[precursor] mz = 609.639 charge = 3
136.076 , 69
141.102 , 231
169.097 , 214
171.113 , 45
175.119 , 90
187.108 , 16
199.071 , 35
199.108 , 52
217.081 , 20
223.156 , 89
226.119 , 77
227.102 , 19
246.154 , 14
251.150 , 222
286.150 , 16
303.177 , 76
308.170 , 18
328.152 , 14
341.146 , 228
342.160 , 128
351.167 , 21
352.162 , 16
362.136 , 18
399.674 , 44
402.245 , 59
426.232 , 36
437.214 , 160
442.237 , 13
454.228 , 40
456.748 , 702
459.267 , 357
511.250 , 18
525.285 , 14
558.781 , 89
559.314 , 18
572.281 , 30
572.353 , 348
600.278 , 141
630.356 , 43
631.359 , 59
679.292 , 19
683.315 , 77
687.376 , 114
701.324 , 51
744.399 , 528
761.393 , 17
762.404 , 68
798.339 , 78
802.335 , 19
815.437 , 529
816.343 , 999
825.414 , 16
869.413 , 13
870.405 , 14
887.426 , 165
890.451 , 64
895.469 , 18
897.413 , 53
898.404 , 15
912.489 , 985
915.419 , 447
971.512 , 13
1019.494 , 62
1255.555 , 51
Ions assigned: 175.119 y1 +R | 246.154 y2 +A | 303.177 y3 +G | 402.245 y4 +V | 459.267 y5 +G | 572.353 y6 +I | 687.376 y7 +D | 744.399 y8 +G | 815.437 y9 +A | 912.489 y10 +P | 456.748 y10(2+) | 251.150 b2 +HL | 308.170 b3 +G | 437.214 b4 +E | 600.278 b5 +Y | 701.324 b6 +T | 351.167 b6(2+) | 816.343 b7 +D | 915.419 b8 +V | 1255.555 b12 | 286.150 y3-NH3 | 442.237 y5-NH3 | 895.469 y10-NH3 | 683.315 b6-H2O | 342.160 b6-H2O(2+) | 798.339 b7-H2O | 399.674 b7-H2O(2+) | 897.413 b8-H2O | 223.156 a2 | 572.281 a5 | 887.426 a8 | 141.102 internal PA-CO | 169.097 internal PA | 171.113 internal LG | 199.071 internal TD-H2O | 217.081 internal TD | 226.119 internal PAG | 341.146 internal PAGD | 454.228 internal PAGDI | 511.250 internal PAGDIG | 136.076 Imm-Y
Putative peptide: HLGEYTDVPAGDIGVGAR
Est. probability: 99%
PTMs: none; Formula: C79H123N23O27; Monoisotopic mass: 1825.8959 Da; Matched intensity: 91%; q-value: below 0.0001; Neutral mass: 1825.895 Da; Order not shown by the fragments: H1-L2

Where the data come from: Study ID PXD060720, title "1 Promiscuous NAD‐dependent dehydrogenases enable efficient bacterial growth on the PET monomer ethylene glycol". Taxonomy: Paracoccus denitrificans SD1. Sample conditions: material: cells. The protein sample was treated with trypsin for digestion. The instrument was Orbitrap Exploris 480, and the fragmentation method was HCD.